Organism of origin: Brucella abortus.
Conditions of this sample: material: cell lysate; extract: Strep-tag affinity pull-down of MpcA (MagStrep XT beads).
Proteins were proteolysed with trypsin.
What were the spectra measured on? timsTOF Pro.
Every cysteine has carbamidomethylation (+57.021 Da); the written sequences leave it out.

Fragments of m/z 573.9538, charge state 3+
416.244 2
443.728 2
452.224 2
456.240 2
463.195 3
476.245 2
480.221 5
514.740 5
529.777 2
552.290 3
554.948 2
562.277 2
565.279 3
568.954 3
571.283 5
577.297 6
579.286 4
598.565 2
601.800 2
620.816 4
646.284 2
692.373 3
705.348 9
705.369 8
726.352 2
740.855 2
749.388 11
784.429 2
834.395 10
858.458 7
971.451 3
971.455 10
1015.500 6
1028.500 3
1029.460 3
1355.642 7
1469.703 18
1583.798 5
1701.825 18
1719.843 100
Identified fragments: 476.245 is y4 | 577.297 is y5 +T | 705.348 is y6 +Q | 834.395 is y7 +E | 971.455 is y8 +H | 514.740 is y9^2 +G | 571.283 is y10^2 +L | 620.816 is y11^2 +V | 1355.642 is y12 +D | 1469.703 is y13 +N | 480.221 is b4 | 579.286 is b5 +V | 692.373 is b6 +L | 749.388 is b7 +G | 443.728 is b8^2 +H | 1015.500 is b9 +E | 562.277 is y10-H2O^2 | 726.352 is y13-H2O^2 | 463.195 is b4-NH3 | 452.224 is a4 | 1719.843 is precursor
Top hit: HLNDVLGHEQTTAER
Posterior probability: 0.99
Mods: none; Formula: C71H114N24O26; Monoisotopic mass: 1718.8336 Da; Backbone bonds with an ion: 10 of 14; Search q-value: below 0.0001; From protein: 6-carboxy-5,6,7,8-tetrahydropterin synthase (BruAb1_1949, Q57AT1); Position in protein: 71-85; Order not fixed by the main ion series: H1-L2, T12-R15